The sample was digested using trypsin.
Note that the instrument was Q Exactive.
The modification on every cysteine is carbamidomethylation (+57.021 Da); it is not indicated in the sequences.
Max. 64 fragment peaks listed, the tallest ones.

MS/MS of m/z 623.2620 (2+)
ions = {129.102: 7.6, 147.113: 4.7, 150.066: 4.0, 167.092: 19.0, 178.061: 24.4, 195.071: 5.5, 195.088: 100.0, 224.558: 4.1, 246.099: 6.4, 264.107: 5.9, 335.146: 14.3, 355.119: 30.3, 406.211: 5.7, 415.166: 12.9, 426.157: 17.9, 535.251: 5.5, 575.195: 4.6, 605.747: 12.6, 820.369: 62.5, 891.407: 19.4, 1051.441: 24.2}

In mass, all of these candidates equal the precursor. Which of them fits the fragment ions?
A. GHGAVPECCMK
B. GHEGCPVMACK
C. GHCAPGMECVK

GHCAPGMECVK, candidate C. Matching b and y ions: 3 for A, 3 for B and 9 for C.

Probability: 99%
Fragment annotation: y1 at 147.11, y3 at 406.21, y4 at 535.25, y7 at 820.37, y8 at 891.41, y9 at 1051.44, b2 at 195.09, b3 at 355.12, b4 at 426.16, y1-H2O at 129.10, a2 at 167.09, int. PGME at 415.17, int. PGMEC at 575.20